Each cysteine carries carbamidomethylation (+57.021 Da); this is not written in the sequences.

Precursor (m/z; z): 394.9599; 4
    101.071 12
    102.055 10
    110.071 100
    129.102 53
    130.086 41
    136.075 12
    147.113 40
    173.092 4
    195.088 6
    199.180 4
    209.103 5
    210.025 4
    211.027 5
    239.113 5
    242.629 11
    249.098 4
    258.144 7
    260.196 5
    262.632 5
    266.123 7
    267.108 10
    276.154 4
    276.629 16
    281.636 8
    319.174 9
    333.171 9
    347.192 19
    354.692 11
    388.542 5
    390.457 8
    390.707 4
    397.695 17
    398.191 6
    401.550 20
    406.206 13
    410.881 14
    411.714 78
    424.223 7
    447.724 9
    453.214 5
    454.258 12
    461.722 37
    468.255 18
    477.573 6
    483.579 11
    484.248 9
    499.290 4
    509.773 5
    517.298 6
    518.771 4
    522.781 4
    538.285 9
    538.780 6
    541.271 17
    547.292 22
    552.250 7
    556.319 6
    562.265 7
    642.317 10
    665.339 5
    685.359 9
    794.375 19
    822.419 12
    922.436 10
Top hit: HELRTANLTGHAEK
Conf.: almost certain, 99%
Runners-up: none
Chemical formula: C66H109N23O22; Error: -0.8 ppm; Explained intensity: 65%; Bonds covered: 10 of 13; Protein: Ribosomal protein S6 kinase alpha-5 (RPS6KA5, O75582); Protein positions: 30-43; Organism: Homo sapiens; Measured neutral mass: 1575.810 Da; Order not fixed by the main ion series: H1-E2, L3-T5
Peak labels: 102.055 [immonium E], 110.071 [immonium H], 129.102 [y1-H2O], 130.086 [y1-NH3], 147.113 [y1], 173.092 [int. TA], 195.088 [int. GH], 209.103 [int. HA], 239.113 [a2], 242.629 [y4²⁺], 249.098 [b2-H2O], 258.144 [y2-H2O], 266.123 [int. GHA], 267.108 [b2], 276.154 [y2], 319.174 [b5²⁺], 347.192 [y3], 354.692 [b6²⁺], 390.457 [precursor-H2O⁴⁺], 390.707 [precursor-H2O⁴⁺ isotope], 410.881 [b11³⁺], 411.714 [b7²⁺], 468.255 [b8²⁺], 477.573 [b13³⁺], 484.248 [y4], 509.773 [b9-H2O²⁺], 538.285 [b10-H2O²⁺], 538.780 [b10-NH3²⁺], 541.271 [y5], 547.292 [b10²⁺], 642.317 [y6], 822.419 [b7]

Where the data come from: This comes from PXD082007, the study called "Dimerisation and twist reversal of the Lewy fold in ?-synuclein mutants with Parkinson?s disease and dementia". The sample was taken from Homo sapiens. Protease for the digest: trypsin. How were the ions fragmented? By HCD.